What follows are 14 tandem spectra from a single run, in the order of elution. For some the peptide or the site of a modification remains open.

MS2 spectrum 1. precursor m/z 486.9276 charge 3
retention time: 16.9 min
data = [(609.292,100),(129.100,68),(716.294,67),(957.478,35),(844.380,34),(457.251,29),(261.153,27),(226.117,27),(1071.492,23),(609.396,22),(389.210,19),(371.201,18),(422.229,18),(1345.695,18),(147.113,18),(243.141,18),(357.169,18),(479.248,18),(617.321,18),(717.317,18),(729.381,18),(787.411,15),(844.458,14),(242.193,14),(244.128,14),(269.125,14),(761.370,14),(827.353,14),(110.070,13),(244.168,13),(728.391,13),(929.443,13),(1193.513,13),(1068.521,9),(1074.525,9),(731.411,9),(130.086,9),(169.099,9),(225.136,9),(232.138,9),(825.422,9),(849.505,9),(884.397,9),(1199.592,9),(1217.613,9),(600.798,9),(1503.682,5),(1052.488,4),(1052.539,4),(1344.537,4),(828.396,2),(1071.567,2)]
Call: LKEREWDIQNK (almost certain, 98%)
Bond coverage: 7 of 10; Organism: Cyprinus carpio
Assignments: y1+ 147.113; y2+ 261.153; y3+ 389.210; y5+ 617.321; y9+ 1217.613; y9++ 609.292; y10+ 1345.695; b7+ 957.478; b7++ 479.248; y1-NH3+ 130.086; y2-NH3+ 244.128; y3-H2O+ 371.201; y4-NH3++ 243.141; y9-H2O+ 1199.592; b6-NH3+ 825.422; b8-H2O+ 1052.539

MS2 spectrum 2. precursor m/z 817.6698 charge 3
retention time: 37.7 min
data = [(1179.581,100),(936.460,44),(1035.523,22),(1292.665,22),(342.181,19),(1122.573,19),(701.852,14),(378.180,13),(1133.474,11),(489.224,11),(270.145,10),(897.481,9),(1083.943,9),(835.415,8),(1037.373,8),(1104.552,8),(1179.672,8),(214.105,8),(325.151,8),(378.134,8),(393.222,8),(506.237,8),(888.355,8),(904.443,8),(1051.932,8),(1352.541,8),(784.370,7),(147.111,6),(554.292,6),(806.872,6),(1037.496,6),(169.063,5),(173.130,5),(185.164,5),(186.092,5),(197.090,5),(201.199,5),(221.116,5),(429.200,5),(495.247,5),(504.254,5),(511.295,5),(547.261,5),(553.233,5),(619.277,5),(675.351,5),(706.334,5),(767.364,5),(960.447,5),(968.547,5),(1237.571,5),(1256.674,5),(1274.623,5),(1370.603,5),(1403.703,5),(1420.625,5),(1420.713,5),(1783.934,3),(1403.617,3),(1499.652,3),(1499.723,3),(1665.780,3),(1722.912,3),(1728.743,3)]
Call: GQVDM[Oxidation]EYIM[Oxidation]DSLPDRDC[Carbamidomethyl]SC[Carbamidomethyl]K (highly likely, 90%)
Bond coverage: 4 of 19
Assignments: y1+ 147.111; y10++ 619.277; y17++ 1083.943; y18++ 1133.474; b2+ 186.092; b2-NH3+ 169.063

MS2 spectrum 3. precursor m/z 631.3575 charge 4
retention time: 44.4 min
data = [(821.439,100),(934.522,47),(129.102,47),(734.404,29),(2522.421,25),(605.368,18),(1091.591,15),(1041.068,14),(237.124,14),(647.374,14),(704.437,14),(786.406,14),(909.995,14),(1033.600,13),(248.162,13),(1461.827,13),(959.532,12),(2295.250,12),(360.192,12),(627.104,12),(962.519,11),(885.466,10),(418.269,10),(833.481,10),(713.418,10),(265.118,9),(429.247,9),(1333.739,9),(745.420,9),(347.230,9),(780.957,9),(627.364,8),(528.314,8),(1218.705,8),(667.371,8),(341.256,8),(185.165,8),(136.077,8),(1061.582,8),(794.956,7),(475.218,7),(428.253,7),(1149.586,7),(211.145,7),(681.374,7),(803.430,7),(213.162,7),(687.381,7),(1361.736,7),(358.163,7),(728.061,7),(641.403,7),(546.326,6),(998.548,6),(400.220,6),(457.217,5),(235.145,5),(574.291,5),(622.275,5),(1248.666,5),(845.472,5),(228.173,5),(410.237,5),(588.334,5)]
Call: unassigned

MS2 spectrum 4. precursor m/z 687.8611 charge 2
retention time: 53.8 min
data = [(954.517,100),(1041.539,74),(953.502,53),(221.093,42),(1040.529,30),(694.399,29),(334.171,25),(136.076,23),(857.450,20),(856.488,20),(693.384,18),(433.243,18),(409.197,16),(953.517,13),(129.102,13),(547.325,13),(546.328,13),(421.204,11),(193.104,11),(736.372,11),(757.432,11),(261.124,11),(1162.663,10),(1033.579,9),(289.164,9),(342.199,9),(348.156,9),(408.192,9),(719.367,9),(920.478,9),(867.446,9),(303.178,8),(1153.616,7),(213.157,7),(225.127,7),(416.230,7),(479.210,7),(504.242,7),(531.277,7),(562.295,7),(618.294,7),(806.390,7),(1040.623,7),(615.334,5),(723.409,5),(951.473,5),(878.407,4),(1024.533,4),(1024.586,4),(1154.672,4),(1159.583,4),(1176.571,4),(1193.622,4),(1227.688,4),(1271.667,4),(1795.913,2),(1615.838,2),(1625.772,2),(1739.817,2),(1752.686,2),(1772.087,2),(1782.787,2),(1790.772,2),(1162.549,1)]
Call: GYISPYFINTAK picked at isotope +1 (highly likely, 90%)
Bond coverage: 6 of 11
Assignments: y4+ 433.243; y5+ 546.328; y6+ 693.384; y8+ 953.502; y9+ 1040.529; y10+ 1153.616; b2+ 221.093; b3+ 334.171; b4+ 421.204; y1-H2O+ 129.102; internal PYF 408.192; Y immonium 136.076; y9+ isotope 1041.539

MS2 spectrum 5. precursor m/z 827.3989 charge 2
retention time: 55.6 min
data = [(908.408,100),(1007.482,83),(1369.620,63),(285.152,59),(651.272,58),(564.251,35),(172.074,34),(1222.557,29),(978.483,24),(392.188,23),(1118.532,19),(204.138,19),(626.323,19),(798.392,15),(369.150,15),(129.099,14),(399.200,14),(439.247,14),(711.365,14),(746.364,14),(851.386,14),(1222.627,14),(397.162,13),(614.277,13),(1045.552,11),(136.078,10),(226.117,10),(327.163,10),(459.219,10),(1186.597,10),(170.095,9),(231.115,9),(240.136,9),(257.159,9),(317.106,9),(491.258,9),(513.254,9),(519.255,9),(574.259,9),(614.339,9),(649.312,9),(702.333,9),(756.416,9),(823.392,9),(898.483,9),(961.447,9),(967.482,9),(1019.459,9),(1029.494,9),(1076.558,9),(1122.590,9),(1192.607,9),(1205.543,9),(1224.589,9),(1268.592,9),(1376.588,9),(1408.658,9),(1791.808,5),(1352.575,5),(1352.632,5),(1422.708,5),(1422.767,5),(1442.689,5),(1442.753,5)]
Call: NGIFSQVGSISGDGMGK (almost certain, 99%)
Bond coverage: 11 of 16
Assignments: y2+ 204.138; y4+ 392.188; y6+ 564.251; y7+ 651.272; y9+ 851.386; y10+ 908.408; y11+ 1007.482; y13+ 1222.557; y14+ 1369.620; b2+ 172.074; b3+ 285.152; b5+ 519.255; y8-H2O+ 746.364; y12-NH3+ 1118.532; y13-NH3+ 1205.543; y14-NH3+ 1352.632; a3+ 257.159; a5+ 491.258; internal SGDG 317.106

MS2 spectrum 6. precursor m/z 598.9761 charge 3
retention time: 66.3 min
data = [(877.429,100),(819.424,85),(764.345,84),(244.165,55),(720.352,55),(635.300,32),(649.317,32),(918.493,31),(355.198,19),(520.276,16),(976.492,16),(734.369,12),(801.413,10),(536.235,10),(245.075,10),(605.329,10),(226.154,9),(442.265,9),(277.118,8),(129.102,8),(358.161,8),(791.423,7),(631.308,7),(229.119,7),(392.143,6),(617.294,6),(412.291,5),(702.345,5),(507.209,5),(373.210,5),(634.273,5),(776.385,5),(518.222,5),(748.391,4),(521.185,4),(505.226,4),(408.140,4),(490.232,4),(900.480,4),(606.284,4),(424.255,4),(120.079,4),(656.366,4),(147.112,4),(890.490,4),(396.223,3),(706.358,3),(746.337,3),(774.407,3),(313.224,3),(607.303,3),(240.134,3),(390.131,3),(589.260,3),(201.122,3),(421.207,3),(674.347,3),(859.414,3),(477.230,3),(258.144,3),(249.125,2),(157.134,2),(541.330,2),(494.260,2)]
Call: FTLESAVDLVDGSNSIK (about even, 40%); FTLESAVDLDVGSNSIK (less likely, 25%)
The peaks leave doubt about the order of one residue pair.
Assignments for the first candidate: y1+ 147.112; y6+ 605.329; y7+ 720.352; y8+ 819.424; b2+ 249.125; b6+ 649.317; b7+ 748.391; b9+ 976.492; y1-H2O+ 129.102; y7-H2O+ 702.345; y8-H2O+ 801.413; b6-H2O+ 631.308; internal SAV-H2O 240.134; internal SAV 258.144; F immonium 120.079

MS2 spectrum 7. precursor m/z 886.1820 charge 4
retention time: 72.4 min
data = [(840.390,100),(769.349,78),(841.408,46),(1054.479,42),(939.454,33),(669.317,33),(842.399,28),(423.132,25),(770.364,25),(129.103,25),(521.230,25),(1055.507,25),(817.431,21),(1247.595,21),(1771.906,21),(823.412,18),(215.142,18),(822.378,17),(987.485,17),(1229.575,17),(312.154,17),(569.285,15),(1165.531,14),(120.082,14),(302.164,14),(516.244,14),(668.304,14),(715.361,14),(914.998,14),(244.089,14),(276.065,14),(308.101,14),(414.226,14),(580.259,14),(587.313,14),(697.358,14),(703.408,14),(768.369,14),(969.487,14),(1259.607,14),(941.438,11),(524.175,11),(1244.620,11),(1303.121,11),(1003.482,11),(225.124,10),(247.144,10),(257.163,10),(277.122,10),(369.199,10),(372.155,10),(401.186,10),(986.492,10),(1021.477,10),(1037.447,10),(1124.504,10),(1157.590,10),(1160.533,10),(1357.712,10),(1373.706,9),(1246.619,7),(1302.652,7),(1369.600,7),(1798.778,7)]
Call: ELSEKQENSNVVFLKVDVDDAQDVATFC[Carbamidomethyl]DVK (highly likely, 90%)
Bond coverage: 9 of 30; Organism: Cyprinus carpio
Assignments: y4+ 521.230; y5+ 668.304; y6+ 769.349; y7+ 840.390; y8+ 939.454; y9+ 1054.479; b5+ 587.313; b6+ 715.361; b10++ 580.259; b22++ 1244.620; y1-H2O+ 129.103; y7-H2O+ 822.378; y9-NH3+ 1037.447; y10-NH3+ 1165.531; b2-H2O+ 225.124; b3-H2O+ 312.154; b5-H2O+ 569.285; b6-H2O+ 697.358; a2+ 215.142; a3+ 302.164; internal VF 247.144; internal C[Carbamidomethyl]D 276.065; internal FC[Carbamidomethyl]D 423.132; internal TFC[Carbamidomethyl]D 524.175; F immonium 120.082

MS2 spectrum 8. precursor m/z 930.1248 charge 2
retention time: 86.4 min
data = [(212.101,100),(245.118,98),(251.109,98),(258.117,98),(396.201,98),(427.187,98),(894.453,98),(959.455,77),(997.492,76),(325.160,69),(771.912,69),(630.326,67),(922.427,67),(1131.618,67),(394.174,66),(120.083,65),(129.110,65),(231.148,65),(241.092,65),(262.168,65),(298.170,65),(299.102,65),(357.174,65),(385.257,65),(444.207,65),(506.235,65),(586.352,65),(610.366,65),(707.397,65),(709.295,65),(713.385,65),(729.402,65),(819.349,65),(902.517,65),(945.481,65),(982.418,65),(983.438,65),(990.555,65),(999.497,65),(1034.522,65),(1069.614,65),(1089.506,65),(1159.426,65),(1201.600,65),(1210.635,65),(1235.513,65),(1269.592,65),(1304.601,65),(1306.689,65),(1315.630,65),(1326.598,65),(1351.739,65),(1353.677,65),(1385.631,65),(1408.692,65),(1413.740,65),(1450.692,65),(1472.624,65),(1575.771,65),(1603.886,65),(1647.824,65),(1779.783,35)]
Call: no peptide assigned

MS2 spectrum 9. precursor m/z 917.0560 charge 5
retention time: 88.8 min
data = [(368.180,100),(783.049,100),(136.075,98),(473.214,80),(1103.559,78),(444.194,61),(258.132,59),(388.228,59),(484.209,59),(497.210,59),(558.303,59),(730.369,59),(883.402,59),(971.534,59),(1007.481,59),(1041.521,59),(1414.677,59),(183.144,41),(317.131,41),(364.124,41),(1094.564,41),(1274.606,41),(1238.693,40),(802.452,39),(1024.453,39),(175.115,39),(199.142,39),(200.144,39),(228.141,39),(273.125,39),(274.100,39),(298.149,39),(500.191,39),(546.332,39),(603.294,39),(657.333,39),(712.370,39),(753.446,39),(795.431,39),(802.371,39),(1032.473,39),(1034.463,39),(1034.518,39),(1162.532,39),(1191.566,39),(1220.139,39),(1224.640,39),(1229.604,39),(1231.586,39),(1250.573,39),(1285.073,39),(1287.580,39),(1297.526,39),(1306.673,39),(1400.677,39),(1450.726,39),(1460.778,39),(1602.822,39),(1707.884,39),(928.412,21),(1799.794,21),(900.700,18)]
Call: unidentified

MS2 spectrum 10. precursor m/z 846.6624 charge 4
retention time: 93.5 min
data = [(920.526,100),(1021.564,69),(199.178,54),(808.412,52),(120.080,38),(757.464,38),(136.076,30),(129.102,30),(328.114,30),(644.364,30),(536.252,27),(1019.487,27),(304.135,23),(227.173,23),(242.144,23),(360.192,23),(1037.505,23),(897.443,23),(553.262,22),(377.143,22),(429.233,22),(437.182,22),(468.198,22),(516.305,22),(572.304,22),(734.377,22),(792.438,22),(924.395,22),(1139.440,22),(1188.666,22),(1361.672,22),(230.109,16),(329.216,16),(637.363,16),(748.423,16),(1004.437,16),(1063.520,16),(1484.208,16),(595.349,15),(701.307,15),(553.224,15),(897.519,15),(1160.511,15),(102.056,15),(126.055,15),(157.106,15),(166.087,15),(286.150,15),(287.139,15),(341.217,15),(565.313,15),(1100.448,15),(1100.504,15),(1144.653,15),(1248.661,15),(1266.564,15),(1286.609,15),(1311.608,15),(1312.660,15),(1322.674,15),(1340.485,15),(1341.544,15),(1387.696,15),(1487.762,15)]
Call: ILSDPDDDTKGFFDPNTQENLTYLQLVER (highly likely, 90%)
Bond coverage: 8 of 28
Assignments: y4+ 516.305; y5+ 644.364; y6+ 757.464; y7+ 920.526; y8+ 1021.564; b2+ 227.173; b4+ 429.233; b10+ 1100.504; y1-H2O+ 157.106; y2-H2O+ 286.150; y2-NH3+ 287.139; y12-H2O+ 1487.762; b12-H2O+ 1286.609; a2+ 199.178; internal DPD 328.114; internal QLV 341.217; E immonium 102.056; F immonium 120.080; Y immonium 136.076

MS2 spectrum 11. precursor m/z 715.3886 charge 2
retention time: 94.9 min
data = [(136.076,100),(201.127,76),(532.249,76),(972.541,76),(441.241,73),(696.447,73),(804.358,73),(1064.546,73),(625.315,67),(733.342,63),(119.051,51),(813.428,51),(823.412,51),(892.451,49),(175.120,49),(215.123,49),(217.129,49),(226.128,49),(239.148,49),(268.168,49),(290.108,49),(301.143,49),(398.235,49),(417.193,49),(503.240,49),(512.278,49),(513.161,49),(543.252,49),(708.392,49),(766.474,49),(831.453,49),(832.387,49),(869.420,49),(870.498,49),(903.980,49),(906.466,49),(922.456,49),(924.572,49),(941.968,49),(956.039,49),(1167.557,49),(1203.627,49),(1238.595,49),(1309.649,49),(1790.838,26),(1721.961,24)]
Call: none found

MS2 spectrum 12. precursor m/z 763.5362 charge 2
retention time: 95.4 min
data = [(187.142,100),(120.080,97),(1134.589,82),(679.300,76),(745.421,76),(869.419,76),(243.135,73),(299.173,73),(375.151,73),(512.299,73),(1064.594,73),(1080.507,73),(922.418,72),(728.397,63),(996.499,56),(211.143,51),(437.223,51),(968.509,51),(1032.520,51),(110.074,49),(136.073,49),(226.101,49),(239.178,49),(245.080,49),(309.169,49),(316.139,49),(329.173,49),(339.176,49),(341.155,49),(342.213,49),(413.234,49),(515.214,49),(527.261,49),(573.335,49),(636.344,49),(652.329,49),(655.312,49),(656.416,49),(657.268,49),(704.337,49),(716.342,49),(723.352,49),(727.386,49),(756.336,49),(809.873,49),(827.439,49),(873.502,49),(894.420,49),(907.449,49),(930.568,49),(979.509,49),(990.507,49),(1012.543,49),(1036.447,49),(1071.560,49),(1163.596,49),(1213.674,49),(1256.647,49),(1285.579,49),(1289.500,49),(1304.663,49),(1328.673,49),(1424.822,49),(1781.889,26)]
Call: unassigned

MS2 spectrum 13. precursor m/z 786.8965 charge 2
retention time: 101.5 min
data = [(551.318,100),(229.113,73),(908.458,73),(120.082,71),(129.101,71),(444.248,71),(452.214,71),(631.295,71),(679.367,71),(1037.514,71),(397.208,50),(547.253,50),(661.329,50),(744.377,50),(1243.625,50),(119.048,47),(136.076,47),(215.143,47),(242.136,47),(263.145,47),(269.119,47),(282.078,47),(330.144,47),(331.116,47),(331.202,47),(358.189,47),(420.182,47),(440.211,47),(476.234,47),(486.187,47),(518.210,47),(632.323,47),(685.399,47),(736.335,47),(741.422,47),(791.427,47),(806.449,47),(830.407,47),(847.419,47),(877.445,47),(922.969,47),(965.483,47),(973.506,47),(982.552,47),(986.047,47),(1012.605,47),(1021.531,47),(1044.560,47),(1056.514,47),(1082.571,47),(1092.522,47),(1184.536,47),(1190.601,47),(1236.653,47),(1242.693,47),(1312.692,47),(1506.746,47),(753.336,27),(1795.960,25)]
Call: not identified

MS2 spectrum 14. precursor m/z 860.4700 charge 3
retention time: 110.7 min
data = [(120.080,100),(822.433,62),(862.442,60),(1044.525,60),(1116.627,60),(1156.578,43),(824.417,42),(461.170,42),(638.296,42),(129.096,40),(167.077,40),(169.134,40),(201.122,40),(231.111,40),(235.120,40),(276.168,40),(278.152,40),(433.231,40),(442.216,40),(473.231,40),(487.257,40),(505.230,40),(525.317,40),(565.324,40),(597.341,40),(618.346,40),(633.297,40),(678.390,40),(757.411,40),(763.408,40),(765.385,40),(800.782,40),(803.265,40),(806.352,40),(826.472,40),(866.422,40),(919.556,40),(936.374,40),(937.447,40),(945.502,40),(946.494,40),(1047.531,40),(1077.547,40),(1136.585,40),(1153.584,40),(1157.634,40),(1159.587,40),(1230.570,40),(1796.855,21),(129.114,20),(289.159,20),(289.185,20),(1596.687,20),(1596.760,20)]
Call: no peptide assigned

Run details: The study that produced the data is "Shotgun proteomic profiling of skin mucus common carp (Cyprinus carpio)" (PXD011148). The specimen is from Cyprinus carpio. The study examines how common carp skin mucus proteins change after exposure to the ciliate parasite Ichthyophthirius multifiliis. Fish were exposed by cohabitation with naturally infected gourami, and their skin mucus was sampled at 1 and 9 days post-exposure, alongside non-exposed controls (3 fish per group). Sample details: material: skin mucus; treatment: Ichthyophthirius multifiliis exposure by cohabitation; time: 9 days post-exposure; group: exposed 9 days. The protein sample was treated with trypsin for digestion. Instrument for these spectra: TripleTOF 5600.